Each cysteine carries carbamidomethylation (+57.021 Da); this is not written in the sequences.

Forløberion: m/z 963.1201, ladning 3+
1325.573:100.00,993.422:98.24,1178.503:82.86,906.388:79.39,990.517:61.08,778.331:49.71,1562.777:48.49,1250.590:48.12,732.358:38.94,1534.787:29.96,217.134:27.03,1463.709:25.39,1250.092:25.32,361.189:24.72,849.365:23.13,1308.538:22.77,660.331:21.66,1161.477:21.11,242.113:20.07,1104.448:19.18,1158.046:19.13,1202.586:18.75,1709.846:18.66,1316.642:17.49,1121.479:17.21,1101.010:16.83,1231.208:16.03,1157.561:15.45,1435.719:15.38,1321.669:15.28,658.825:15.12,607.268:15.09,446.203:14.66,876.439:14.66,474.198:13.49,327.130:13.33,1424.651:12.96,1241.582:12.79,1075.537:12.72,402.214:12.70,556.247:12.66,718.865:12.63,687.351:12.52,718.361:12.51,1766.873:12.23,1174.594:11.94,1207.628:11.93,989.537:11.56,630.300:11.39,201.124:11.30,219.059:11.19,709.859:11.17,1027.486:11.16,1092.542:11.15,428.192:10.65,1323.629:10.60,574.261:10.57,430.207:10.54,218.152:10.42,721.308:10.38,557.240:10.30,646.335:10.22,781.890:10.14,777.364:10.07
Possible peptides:
  SGPFGQVFRPDNFIFGQCGAGNNW[Oxidation]AK	40%
  none of these	60%
Annotated peaks: 218.152 is y_2 +AK | 993.422 is y_9 | 1121.479 is y_10 +Q | 1178.503 is y_11 +G | 1325.573 is y_12 +F | 1157.561 is y_20^2 | 1250.092 is y_22^2 +GQ | 1323.629 is y_23^2 +F | 242.113 is b_3 +SGP | 446.203 is b_5 +FG | 574.261 is b_6 +Q | 1562.777 is b_14 | 781.890 is b_14^2 | 1709.846 is b_15 +F | 1766.873 is b_16 +G | 201.124 is y_2-NH3 | 402.214 is y_3-H2O | 1104.448 is y_10-NH3 | 1161.477 is y_11-NH3 | 1308.538 is y_12-NH3 | 1241.582 is y_22-NH3^2 | 428.192 is b_5-H2O | 556.247 is b_6-H2O | 557.240 is b_6-NH3 | 1534.787 is a_14 | 327.130 is internal PDN | 430.207 is internal PFGQ | 474.198 is internal PDNF | 1250.590 is y_22^2 13C

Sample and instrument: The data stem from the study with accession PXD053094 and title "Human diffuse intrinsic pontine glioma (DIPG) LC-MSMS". Sample source (organism): Homo sapiens. The sample: material: anti-Flag immunoprecipitate from whole-cell lysate; extract: Flag affinity pull-down, SDS-PAGE gel bands. The enzyme used for digestion was trypsin. MS/MS on Q Exactive HF, fragmentation by HCD.